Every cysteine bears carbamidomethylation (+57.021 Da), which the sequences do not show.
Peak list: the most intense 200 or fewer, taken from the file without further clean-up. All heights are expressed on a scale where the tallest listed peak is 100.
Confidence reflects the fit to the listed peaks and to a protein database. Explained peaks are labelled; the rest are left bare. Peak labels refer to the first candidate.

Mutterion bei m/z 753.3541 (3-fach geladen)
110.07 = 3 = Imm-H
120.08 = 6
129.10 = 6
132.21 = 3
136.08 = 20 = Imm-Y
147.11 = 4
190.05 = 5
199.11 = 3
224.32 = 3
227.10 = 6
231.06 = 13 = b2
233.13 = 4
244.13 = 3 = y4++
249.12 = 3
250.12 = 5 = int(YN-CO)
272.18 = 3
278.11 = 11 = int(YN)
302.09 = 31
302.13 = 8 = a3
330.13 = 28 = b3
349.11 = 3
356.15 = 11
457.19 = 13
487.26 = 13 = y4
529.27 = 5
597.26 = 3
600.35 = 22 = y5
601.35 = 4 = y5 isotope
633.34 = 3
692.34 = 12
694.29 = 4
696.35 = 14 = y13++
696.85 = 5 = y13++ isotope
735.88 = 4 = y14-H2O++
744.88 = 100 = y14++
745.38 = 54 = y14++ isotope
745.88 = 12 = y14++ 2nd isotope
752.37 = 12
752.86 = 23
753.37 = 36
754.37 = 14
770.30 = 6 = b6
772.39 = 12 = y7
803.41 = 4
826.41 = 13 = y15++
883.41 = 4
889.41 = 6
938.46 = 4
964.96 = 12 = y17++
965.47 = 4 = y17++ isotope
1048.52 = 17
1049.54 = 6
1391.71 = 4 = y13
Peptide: DDVYNYPPGHNTLGDLPQSR (very likely, 90%)
Chemical formula: C98H144N28O34
Precursor error: +0.2 ppm
Cleavages seen: 8 of 19

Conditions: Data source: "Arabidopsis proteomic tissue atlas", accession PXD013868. The material is from Arabidopsis thaliana. Tissues homogenized, trypsin digested; full proteome fractionated by hydrophilic strong anion exchange (24 fractions), phosphopeptides IMAC-enriched and basic RP fractionated; native SEC (Superose 6, 80 fractions); DDA on Q Exactive HF. The protease used was trypsin. Fragment spectra were generated by HCD and measured on Q Exactive HF.